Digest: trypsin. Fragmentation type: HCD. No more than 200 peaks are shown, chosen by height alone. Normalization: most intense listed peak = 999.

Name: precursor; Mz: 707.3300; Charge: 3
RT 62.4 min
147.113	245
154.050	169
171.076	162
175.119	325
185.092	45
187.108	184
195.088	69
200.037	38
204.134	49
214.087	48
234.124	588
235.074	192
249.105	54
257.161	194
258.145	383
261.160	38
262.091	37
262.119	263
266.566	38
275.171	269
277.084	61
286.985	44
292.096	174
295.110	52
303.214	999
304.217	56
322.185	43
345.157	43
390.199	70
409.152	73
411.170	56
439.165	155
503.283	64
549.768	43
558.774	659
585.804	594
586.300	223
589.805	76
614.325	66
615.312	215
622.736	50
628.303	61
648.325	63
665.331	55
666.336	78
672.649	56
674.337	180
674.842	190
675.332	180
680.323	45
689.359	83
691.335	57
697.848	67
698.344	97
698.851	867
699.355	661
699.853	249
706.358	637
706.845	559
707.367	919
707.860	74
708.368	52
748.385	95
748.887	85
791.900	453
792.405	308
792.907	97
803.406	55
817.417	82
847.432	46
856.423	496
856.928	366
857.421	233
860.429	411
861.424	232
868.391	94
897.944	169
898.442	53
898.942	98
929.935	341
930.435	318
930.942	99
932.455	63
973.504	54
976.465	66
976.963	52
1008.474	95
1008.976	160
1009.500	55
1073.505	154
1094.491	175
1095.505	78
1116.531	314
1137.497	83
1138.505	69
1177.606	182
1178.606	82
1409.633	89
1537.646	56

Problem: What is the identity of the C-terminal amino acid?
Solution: Arginine (R).

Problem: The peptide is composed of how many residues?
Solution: 17 amino acid residues.

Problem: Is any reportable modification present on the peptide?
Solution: Yes. To be listed: oxidation on M3.

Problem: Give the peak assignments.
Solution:
175.119 y1 +R
303.214 y2 +K
585.804 y9²⁺
698.851 y11²⁺ +PE
748.385 y12²⁺ +V
791.900 y13²⁺ +S
856.423 y14²⁺ +E
929.935 y15²⁺ +M(ox)
262.119 b2 +NF
409.152 b3 +M(ox)
897.944 y15-CH4SO²⁺
345.157 b3-CH4SO
234.124 a2
185.092 int PS
187.108 int SV
277.084 int M(ox)E
295.110 int FM(ox)
304.217 y2+i
699.355 y11²⁺+i
699.853 y11²⁺+2i
748.887 y12²⁺+i
792.405 y13²⁺+i
792.907 y13²⁺+2i
856.928 y14²⁺+i
898.442 y15-CH4SO²⁺+i
898.942 y15-CH4SO²⁺+2i
930.435 y15²⁺+i
930.942 y15²⁺+2i

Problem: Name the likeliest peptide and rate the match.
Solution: NFM(ox)ESVPEPRPSEWDKR, probability 90%

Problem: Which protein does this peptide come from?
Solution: Protein 4.1 (EPB41, P11171), residues 691 to 707.

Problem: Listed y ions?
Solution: y1, y2, y9, y11, y12, y13, y14 and y15.